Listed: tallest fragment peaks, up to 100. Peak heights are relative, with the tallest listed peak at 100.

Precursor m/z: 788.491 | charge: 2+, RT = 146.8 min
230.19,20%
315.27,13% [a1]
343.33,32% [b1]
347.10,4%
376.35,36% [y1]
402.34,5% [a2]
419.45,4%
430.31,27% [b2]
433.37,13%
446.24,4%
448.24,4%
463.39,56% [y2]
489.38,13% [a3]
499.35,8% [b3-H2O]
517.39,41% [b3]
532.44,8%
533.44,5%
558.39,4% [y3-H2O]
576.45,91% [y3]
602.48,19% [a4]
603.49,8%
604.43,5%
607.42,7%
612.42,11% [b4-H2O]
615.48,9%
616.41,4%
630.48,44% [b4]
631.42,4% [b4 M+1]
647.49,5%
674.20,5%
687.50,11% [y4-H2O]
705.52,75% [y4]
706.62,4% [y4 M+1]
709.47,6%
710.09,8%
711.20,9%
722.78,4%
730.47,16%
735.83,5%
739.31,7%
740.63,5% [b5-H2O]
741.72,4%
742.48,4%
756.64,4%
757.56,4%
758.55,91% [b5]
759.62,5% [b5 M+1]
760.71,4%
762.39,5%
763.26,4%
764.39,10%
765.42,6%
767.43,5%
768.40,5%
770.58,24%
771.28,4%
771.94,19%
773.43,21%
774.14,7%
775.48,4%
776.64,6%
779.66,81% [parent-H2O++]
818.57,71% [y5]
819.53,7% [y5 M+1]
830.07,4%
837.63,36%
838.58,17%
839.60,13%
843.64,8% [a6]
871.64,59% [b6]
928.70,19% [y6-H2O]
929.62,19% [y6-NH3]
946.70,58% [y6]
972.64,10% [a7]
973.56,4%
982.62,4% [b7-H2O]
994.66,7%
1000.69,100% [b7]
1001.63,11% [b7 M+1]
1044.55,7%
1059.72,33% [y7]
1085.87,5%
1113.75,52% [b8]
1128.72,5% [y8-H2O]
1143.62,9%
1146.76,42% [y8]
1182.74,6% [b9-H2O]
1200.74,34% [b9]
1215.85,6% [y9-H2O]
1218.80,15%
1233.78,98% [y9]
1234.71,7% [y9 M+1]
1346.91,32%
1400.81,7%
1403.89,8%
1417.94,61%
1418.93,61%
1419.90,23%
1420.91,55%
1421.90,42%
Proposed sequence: (+229.16)-LSSLQLELSK(+229.16)
Estimated confidence: 0.99
Runners-up: none in contention
Organism: Homo sapiens
Stretches of unproven order: none

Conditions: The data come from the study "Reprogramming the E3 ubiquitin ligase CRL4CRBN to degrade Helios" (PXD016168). Taxon: Homo sapiens. Recorded for this sample: run type: fraction series; strain: Jurkat; material: cells; health: T-cell acute lymphoblastic leukemia cell line; time: 4 hours; tmt channels: vehicle (DMSO) x3, ALV1 1 µM, ALV2 1 µM; fraction: 10. enzyme=trypsin. Measured on Orbitrap Fusion Lumos (CID). Fragment masses are of low resolution, good to about 0.5 m/z.